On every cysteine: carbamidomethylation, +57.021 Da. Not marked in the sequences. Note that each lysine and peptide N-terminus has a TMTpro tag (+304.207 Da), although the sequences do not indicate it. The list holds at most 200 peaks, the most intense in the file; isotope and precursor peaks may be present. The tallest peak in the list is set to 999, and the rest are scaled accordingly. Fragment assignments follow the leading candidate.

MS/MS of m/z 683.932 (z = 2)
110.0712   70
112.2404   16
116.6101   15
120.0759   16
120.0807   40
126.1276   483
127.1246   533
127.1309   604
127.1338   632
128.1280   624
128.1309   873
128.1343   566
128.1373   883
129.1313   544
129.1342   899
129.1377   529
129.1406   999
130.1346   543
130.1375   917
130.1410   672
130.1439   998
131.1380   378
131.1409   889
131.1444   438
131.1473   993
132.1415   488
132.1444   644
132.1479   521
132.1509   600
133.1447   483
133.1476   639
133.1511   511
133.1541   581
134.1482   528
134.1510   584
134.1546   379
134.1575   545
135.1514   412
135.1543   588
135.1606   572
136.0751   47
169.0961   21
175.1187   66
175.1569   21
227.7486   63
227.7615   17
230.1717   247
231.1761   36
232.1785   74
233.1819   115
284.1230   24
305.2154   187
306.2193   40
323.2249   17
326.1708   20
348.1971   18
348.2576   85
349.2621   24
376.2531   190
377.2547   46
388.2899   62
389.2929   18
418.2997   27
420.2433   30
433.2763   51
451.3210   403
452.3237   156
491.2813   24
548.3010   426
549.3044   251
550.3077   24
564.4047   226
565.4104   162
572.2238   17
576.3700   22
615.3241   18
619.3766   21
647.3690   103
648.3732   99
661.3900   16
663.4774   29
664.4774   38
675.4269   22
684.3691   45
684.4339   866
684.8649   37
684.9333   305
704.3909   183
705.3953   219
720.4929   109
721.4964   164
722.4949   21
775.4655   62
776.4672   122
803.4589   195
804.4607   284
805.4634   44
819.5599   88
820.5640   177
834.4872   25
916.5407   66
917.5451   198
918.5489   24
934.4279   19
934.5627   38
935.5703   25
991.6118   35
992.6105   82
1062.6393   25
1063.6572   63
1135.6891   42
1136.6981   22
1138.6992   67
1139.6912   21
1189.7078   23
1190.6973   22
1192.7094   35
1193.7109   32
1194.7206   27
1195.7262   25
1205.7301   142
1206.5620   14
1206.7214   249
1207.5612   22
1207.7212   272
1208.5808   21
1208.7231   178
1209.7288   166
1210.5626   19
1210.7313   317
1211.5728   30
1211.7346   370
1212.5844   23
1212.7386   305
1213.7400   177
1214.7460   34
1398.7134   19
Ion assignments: y1 = 451.3210; y2 = 564.4047; y3 = 663.4774; y4 = 720.4929; y5 = 819.5599; y7 = 991.6118; b1 = 376.2531; b2 = 433.2763; b3 = 548.3010; b4 = 647.3690; b5 = 704.3909; b6 = 803.4589; b7 = 916.5407; a1 = 348.2576; a4 = 619.3766; a6 = 775.4655; tag ion = 305.2154; tag reporter = 126.1276; tag reporter = 127.1246; tag reporter = 127.1309; tag reporter = 127.1338; tag reporter = 128.1280; tag reporter = 128.1309; tag reporter = 128.1343; tag reporter = 128.1373; tag reporter = 129.1313; tag reporter = 129.1342; tag reporter = 129.1377; tag reporter = 129.1406; tag reporter = 130.1346; tag reporter = 130.1375; tag reporter = 130.1410; tag reporter = 130.1439; tag reporter = 131.1380; tag reporter = 131.1409; tag reporter = 131.1444; tag reporter = 131.1473; tag reporter = 132.1415; tag reporter = 132.1444; tag reporter = 132.1479; tag reporter = 132.1509; tag reporter = 133.1447; tag reporter = 133.1476; tag reporter = 133.1511; tag reporter = 133.1541; tag reporter = 134.1482; tag reporter = 134.1510; tag reporter = 134.1546; tag reporter = 134.1575; tag reporter = 135.1514; tag reporter = 135.1543; tag reporter = 135.1606; tag ion isotope = 306.2193; a1 isotope = 349.2621; b1 isotope = 377.2547; y1 isotope = 452.3237; b3 isotope = 549.3044; b3 2nd isotope = 550.3077; y2 isotope = 565.4104
What it could be:
  AGDVGVLK (confidence 0.99)
Explained intensity: 79%; Protein: tRNA endonuclease ANKZF1 (ANKZF1, Q9H8Y5); Measured neutral mass: 1365.849 Da

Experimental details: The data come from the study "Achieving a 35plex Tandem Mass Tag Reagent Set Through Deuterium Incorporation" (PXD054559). The material is from Homo sapiens. Sample conditions: material: cells. Digestion protease: trypsin. Method used for fragmentation: HCD.